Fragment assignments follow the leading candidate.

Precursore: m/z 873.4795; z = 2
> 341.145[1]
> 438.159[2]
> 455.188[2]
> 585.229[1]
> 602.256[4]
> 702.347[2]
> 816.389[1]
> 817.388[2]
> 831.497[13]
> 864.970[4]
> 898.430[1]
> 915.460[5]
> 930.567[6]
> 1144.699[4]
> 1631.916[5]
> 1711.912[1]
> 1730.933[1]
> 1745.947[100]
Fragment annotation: 831.497 y7, 930.567 y8, 1144.699 y9, 1631.916 y13, 341.145 b3, 455.188 b4, 602.256 b5, 816.389 b6, 915.460 b7, 438.159 b4-NH3, 585.229 b5-NH3, 898.430 b7-NH3, 864.970 prec-NH3++, 1745.947 prec, 702.347 internal PENFK(hib)
Best candidate: NPENFK(hib)VPLDVIFK
Confidence: 40%
Other possibilities: other (prob. 60%)

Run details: The sample analysed here came from Mus musculus. The sample: material: kidney. Proteins were cut into peptides with trypsin. Analysis was carried out on timsTOF Pro. The peak lists were processed by MaxQuant, which moves fragments of known charge to their 1+ m/z.